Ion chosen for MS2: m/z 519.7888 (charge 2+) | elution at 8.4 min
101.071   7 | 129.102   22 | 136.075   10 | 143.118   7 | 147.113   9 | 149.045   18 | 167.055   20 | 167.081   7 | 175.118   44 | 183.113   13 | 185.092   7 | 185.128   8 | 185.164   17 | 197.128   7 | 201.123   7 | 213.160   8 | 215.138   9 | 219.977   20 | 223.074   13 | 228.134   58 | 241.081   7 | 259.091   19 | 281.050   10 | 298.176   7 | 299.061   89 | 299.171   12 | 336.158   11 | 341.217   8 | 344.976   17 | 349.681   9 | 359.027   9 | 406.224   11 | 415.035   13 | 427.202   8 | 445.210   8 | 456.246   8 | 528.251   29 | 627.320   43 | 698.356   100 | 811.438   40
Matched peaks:
- 175.118: y1 +R
- 427.202: y3 +HD
- 528.251: y4 +T
- 627.320: y5 +V
- 698.356: y6 +A
- 349.681: y6(2+)
- 811.438: y7 +I
- 406.224: y7(2+)
- 228.134: b3 +GAV
- 341.217: b4 +I
- 101.071: a2
- 183.113: internal VT-H2O
- 185.128: internal IA
- 185.164: internal VI-CO
- 201.123: internal VT
- 213.160: internal VI
Best candidate: GAVIAVTHDR
Match probability: 50%
Not ruled out: GAVLAVTHDR (confidence 50%)

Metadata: Experimental condition: organism: Homo sapiens; material: ancient dental calculus; protein fraction: insoluble (GuHCl). The proteins underwent trypsin digestion.